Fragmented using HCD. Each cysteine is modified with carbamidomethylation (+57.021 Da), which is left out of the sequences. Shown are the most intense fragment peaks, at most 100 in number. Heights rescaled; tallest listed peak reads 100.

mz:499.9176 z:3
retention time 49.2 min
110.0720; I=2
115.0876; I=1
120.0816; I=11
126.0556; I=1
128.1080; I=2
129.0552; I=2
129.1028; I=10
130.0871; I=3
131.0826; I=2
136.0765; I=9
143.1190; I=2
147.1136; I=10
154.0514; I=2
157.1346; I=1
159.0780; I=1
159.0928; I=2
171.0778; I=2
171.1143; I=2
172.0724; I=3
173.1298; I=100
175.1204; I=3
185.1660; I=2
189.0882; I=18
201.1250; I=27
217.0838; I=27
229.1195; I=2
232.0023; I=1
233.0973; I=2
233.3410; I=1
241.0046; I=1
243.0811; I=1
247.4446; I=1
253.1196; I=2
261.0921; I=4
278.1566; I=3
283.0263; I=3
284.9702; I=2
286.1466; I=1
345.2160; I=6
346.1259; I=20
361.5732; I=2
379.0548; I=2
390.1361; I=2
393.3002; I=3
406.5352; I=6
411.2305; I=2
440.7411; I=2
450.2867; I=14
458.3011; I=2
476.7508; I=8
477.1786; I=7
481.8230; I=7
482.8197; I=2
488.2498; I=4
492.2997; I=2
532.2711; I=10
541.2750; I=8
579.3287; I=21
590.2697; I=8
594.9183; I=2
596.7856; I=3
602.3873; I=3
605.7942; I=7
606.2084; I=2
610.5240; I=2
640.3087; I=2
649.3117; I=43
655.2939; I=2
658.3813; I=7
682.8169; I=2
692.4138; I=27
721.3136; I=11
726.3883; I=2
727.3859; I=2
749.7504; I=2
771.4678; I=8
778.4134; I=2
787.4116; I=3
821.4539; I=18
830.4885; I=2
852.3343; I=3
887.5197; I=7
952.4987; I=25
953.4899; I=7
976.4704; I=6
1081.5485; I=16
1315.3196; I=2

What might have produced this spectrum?
1. SLSEEMELEFRK [firm]

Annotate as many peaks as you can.
120.0816  immonium F
129.1028  y1-H2O
130.0871  y1-NH3
147.1136  y1
173.1298  a2
189.0882  internal-SE-CO
201.1250  b2
217.0838  internal-SE
233.0973  internal-EM-CO
243.0811  internal-EM-H2O
261.0921  internal-EM
346.1259  internal-SEE
390.1361  internal-EEM
411.2305  y6^2
450.2867  y3
476.7508  y7^2
532.2711  y8-H2O^2
541.2750  y8^2
579.3287  y4
596.7856  y9-H2O^2
605.7942  y9^2
640.3087  y10-H2O^2
649.3117  y10^2
692.4138  y5
821.4539  y6
952.4987  y7
1081.5485  y8